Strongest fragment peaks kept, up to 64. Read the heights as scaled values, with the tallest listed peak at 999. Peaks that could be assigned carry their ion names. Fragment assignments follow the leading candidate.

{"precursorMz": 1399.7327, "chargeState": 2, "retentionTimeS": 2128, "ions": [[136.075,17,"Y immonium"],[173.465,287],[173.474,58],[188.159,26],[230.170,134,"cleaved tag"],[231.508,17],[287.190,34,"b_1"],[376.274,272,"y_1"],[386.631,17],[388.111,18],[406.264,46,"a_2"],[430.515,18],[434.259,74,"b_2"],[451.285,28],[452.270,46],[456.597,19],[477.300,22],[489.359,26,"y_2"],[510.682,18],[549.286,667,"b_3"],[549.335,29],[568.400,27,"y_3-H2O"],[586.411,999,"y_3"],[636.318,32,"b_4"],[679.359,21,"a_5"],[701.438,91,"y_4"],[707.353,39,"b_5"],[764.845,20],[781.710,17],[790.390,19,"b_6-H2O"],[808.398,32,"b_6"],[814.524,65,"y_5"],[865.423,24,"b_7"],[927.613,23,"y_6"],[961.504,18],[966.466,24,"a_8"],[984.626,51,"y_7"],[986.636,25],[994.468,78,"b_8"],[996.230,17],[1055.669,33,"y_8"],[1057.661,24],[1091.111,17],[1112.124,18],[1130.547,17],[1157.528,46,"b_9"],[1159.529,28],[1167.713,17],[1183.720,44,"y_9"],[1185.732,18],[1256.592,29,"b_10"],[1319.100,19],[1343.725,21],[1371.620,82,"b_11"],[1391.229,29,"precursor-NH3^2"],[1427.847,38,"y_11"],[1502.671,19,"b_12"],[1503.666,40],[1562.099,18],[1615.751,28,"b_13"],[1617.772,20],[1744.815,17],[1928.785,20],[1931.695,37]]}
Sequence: (tmt)-GFN(deam)SATGEYVDMIQAGILDPLK(tmt) (99%)
Bonds covered: 21 of 21 | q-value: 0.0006 | Organism: Chaetomium thermophilum | Observed mass: 2797.451 Da | Residues the ladder does not order: none

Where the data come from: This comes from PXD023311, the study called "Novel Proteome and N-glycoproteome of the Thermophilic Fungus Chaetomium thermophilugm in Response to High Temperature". The sample material stems from Thermochaetoides thermophila. The study asks how the thermophilic fungus Chaetomium thermophilum adapts to high temperature. Mycelia grown for 3 days at the minimum, optimum and maximum growth temperatures (30, 50 and 55 °C) were compared by TMT-labelled quantitative proteomics and HILIC-enriched N-glycoproteomics. Recorded for this sample: strain: CGMCC 3.17990; material: mycelium; medium: CCM medium; time: 3 days growth; temperature: 30, 50 and 55 °C mixed in one TMT set; fraction: 2. Proteolysis was carried out with trypsin. How were the spectra acquired? On Q Exactive Plus, using HCD.